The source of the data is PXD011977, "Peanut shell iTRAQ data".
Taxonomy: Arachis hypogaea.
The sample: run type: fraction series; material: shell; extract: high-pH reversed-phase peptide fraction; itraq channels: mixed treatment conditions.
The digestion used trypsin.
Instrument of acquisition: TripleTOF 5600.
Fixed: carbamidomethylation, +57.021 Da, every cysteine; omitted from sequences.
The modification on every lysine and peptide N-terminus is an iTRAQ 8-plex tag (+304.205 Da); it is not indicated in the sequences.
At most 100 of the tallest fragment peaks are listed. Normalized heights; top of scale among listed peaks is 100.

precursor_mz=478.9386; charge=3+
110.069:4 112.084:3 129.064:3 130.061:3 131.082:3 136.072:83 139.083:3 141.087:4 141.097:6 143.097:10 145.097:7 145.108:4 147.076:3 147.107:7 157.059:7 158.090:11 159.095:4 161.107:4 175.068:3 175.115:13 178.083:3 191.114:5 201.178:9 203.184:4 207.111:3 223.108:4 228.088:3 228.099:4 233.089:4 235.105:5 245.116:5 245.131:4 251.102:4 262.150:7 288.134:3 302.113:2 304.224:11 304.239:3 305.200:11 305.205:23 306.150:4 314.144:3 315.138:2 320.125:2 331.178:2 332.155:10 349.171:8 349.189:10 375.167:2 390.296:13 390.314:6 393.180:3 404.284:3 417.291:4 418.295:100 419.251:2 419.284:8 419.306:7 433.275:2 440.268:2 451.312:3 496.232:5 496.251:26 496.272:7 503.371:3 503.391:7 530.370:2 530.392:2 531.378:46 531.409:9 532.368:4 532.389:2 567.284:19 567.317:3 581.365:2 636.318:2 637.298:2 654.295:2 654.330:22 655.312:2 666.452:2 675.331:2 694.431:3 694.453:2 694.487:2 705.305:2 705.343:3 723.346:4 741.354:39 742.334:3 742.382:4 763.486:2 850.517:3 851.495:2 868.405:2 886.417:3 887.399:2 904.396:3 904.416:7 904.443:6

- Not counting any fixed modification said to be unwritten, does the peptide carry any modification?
  No modifications to list.

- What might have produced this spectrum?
  LIYSSAFSSR [99%]

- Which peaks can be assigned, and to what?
  175.115 [y_1+] | 262.150 [y_2+] | 349.189 [y_3+] | 496.251 [y_4+] | 567.284 [y_5+] | 654.330 [y_6+] | 741.354 [y_7+] | 904.416 [y_8+] | 418.295 [b_1+] | 531.378 [b_2+] | 694.453 [b_3+] | 158.090 [y_1-NH3+] | 331.178 [y_3-H2O+] | 332.155 [y_3-NH3+] | 636.318 [y_6-H2O+] | 637.298 [y_6-NH3+] | 723.346 [y_7-H2O+] | 886.417 [y_8-H2O+] | 887.399 [y_8-NH3+] | 390.296 [a_1+] | 503.391 [a_2+] | 666.452 [a_3+] | 223.108 [internal YS-CO] | 251.102 [internal YS]

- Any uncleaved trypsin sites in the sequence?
  Missed cleavages: none.

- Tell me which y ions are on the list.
  y1, y2, y3, y4, y5, y6, y7 and y8.

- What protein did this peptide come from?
  Plastid lipid-associated protein/fibrillin conserved domain-containing protein (Ahy_B10g101469, A0A444WZL4), residues 136 to 145 (not unique: other genes encoding it, 6).